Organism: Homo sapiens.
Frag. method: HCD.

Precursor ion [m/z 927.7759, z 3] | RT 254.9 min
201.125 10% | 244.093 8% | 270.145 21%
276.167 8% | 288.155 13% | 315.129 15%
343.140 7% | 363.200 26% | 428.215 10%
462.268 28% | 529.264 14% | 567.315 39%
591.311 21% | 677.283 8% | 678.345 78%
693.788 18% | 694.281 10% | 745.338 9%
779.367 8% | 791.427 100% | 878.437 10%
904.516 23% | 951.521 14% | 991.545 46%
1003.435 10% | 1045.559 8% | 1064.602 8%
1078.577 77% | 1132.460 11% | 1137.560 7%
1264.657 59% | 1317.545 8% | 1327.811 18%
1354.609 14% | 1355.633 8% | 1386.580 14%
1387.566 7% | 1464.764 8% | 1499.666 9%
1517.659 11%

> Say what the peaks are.
201.125 internal SL, 244.093 internal AGD, 270.145 internal SSI-H2O, 276.167 y2, 288.155 internal SSI, 315.129 b4, 363.200 y3, 428.215 b5, 462.268 y4, 529.264 b6, 591.311 y5, 678.345 y6, 745.338 b8, 791.427 y7, 904.516 y8, 991.545 y9, 1078.577 y10, 1132.460 b11, 1264.657 y11, 1317.545 b13, 1355.633 y25++, 1386.580 b14-H2O, 1387.566 b14-NH3, 1464.764 y13, 1499.666 b15-H2O, 1517.659 b15

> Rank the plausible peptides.
AAGDLTSEEEEGQSLWSSILSEVSTR
Match probability: 0.99

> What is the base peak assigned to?
The signal at m/z 791.427 corresponds to y7, namely the last 7 residues (LSEVSTR), charge 1+.

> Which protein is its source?
Cytoplasmic dynein 1 light intermediate chain 2 (DYNC1LI2, O43237), residues 21 to 46.

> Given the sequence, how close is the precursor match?
m/z (calc) = 927.7736; error = +2.5 ppm.